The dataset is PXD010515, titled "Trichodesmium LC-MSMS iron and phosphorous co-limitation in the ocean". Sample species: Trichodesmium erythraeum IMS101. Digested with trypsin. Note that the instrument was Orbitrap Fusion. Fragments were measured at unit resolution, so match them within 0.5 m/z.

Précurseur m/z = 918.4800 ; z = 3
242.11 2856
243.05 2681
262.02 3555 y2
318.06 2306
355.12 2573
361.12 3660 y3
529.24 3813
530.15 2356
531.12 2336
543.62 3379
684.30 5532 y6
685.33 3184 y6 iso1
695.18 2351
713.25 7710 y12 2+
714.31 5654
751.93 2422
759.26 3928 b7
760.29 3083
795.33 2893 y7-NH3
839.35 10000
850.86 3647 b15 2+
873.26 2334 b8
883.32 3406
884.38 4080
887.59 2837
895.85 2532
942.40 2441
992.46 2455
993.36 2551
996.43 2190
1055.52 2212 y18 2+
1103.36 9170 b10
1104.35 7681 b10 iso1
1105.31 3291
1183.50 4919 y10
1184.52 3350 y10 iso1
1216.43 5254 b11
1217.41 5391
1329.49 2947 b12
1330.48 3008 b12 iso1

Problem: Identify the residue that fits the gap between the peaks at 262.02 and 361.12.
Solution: Delta = 99.10; match: valine (V) (residue mass 99.07).

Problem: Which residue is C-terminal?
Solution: That is lysine (K).

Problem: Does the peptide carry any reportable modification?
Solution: No, none to report.

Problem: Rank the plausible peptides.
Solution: SRGDDIDNTEIIQIELEQPLLVDK - firm

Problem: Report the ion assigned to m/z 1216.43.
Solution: Peak at m/z 1216.43, assigned b11: the first 11 residues (SRGDDIDNTEI), charge 1+.

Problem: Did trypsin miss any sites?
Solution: Count: 1. Location: after R2.

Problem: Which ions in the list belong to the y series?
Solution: y2, y3, y6, y10, y12 and y18.

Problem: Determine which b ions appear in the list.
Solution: b7, b8, b10, b11, b12 and b15.